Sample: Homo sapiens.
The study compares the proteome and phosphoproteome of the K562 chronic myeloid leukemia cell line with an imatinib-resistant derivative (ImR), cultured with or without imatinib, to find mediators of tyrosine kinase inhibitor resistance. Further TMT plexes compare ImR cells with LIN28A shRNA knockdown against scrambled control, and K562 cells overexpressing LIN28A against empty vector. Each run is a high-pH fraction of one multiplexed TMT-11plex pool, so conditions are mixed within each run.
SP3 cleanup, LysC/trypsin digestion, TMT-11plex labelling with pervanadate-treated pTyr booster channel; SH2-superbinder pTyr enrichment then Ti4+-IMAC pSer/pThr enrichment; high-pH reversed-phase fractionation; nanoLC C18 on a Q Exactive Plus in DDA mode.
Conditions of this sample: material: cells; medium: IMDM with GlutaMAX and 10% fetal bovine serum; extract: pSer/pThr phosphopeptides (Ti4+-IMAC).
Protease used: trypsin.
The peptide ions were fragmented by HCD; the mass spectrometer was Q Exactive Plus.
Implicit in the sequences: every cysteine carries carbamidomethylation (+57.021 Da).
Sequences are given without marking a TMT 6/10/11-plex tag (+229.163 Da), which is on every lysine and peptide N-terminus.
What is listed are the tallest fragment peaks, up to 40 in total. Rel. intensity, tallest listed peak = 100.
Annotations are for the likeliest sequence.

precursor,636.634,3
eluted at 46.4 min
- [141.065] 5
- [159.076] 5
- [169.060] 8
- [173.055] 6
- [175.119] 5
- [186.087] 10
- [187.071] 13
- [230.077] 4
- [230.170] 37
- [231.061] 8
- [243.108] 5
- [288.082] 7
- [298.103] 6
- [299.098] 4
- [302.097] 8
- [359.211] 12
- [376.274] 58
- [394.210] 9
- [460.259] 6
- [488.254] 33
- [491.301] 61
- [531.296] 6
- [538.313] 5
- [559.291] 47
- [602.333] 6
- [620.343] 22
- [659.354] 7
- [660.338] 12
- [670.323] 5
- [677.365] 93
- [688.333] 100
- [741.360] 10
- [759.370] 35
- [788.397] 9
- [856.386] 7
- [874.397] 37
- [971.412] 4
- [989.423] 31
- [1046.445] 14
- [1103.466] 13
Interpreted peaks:
376.274,y1 +K
491.301,y2 +D
620.343,y3 +E
677.365,y4 +G
359.211,b1 +E
488.254,b2 +E
559.291,b3 +A
688.333,b4 +E
759.370,b5 +A
874.397,b6 +D
989.423,b7 +D
1046.445,b8 +G
1103.466,b9 +G
602.333,y3-H2O
659.354,y4-H2O
660.338,y4-NH3
788.397,y5-NH3
394.210,y5-H2O²⁺
670.323,b4-H2O
741.360,b5-H2O
856.386,b6-H2O
971.412,b7-H2O
460.259,a2
531.296,a3
159.076,internal AD-CO
173.055,internal DG
186.087,internal GQ
187.071,internal AD
230.077,internal DGG
231.061,internal DD
243.108,internal GGQ
288.082,internal DDG
302.097,internal ADD
230.170,whole tag
Match: EEAEADDGGQGEDK [99%]
Modified residues: only the fixed ones | Elemental formula: C71[13C]8H124N18[15N]2O34 | Theoretical neutral mass: 1906.8798 Da | Cleavages seen: 13 of 13 | Organism: Homo sapiens | Precursor neutral mass: 1906.880 Da